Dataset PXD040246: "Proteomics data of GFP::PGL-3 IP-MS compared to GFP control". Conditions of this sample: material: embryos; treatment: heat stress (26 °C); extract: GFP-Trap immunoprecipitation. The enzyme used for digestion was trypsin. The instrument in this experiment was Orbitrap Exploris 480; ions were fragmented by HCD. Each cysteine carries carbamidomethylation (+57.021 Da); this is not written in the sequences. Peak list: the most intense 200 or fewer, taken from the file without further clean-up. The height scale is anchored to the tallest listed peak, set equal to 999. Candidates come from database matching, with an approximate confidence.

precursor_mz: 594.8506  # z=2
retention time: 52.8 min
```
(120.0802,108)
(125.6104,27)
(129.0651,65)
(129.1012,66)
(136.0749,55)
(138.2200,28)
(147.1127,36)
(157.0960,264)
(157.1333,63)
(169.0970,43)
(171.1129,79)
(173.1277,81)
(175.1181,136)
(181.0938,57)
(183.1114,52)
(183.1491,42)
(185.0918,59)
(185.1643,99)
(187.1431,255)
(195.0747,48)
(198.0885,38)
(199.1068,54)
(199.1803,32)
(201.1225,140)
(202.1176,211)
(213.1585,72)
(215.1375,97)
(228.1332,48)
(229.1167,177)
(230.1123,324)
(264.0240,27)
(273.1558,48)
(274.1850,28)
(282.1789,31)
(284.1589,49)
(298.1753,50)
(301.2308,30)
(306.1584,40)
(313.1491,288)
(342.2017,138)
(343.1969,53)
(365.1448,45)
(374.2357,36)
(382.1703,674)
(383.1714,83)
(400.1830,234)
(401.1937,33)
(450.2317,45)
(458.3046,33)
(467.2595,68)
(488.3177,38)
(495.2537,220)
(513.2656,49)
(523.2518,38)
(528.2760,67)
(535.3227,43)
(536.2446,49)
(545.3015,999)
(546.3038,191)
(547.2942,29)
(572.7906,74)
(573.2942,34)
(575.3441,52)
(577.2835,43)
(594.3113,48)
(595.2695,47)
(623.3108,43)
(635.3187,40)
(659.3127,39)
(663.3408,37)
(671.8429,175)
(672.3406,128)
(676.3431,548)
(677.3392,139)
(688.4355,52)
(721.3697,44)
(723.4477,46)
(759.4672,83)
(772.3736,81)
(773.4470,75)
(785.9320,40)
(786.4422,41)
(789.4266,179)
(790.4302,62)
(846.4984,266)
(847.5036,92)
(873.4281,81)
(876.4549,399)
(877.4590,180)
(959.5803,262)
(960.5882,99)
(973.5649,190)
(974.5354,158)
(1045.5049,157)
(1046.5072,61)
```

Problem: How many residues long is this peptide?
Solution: It contains 11 residues.

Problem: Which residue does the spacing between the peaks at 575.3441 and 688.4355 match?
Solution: The gap equals 113.0914 and corresponds to leucine or isoleucine (L/I), which has a residue mass of 113.0841.

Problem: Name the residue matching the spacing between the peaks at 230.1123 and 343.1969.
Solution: The step is 113.0846; leucine or isoleucine (L/I) has residue mass 113.0841 and matches it.

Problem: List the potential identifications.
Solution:
* TQLSALSSLLR - very high

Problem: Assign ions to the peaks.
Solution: 230.1123 (b2) | 846.4984 (y8) | 959.5803 (y9) | 202.1176 (a2) | 175.1181 (y1) | 960.5882 (y9 iso1) | 847.5036 (y8 iso1) | 759.4672 (y7) | 343.1969 (b3) | 575.3441 (y5) | 688.4355 (y6) | 535.3227 (y10-H2O++) | 488.3177 (y4)

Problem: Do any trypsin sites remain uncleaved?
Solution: None were missed.